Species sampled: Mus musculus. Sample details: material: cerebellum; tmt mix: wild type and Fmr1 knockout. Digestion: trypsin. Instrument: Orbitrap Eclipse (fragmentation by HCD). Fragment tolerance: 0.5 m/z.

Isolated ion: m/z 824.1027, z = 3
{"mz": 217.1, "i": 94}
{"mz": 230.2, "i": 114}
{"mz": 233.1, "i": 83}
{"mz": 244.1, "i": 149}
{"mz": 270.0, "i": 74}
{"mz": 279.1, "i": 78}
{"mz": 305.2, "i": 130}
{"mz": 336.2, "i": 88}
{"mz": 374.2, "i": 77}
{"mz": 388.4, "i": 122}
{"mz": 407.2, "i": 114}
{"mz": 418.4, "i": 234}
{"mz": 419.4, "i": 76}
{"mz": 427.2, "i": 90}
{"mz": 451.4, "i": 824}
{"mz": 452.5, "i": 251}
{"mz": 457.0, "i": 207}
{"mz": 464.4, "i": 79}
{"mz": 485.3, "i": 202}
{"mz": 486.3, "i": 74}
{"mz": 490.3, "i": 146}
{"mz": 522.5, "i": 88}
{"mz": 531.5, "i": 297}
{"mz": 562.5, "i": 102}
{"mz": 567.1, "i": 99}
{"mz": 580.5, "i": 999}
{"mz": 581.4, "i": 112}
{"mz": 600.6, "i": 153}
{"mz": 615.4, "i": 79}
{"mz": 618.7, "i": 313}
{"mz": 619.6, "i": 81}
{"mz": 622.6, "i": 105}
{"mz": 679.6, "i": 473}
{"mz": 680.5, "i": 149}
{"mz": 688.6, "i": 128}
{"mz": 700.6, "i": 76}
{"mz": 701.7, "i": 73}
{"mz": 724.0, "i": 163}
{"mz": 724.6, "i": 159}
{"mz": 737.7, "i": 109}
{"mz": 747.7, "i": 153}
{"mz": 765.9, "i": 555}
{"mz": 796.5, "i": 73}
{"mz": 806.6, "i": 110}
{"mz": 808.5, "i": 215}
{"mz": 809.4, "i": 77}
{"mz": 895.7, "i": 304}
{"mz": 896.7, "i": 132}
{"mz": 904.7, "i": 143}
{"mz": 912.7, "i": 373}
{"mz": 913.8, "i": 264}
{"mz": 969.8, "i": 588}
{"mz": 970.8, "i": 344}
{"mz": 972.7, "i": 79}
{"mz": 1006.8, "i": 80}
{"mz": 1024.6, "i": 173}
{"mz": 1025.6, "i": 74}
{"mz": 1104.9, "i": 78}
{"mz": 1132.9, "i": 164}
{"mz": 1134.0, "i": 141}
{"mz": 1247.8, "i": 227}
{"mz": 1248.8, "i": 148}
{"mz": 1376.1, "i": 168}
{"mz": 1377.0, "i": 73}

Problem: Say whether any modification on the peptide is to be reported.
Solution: Yes, it carries a TMTpro tag on the N-terminus and a TMTpro tag on K16.

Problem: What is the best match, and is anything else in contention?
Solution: [TMTpro]-LLSFFGYDQAESEVEK[TMTpro] 0.99

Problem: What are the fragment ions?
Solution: 418.4 -> b1+, 419.4 -> b1+ isotope, 451.4 -> y1+, 452.5 -> y1+ isotope, 531.5 -> b2+, 562.5 -> y2-H2O+, 580.5 -> y2+, 581.4 -> y2+ isotope, 600.6 -> b3-H2O+, 615.4 -> b8-H2O++, 618.7 -> b3+, 619.6 -> b3+ isotope, 679.6 -> y3+, 680.5 -> y3+ isotope, 688.6 -> b9++, 724.0 -> b10++, 737.7 -> a4+, 747.7 -> b4-H2O+, 765.9 -> b4+, 808.5 -> y4+, 809.4 -> y4+ isotope, 895.7 -> y5+, 912.7 -> b5+, 913.8 -> b5+ isotope, 969.8 -> b6+, 1024.6 -> y6+, 1025.6 -> y6+ isotope, 1104.9 -> a7+, 1132.9 -> b7+, 1134.0 -> b7+ isotope, 1247.8 -> b8+, 1248.8 -> b8+ isotope, 1376.1 -> b9+, 1377.0 -> b9+ isotope

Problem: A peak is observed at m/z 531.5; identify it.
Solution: The signal at m/z 531.5 is annotated b2+: the first 2 residues (LL), charge 1+.

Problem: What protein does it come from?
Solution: Vacuolar protein sorting 13D (Vps13d, B1ART2), residues 3951 to 3966.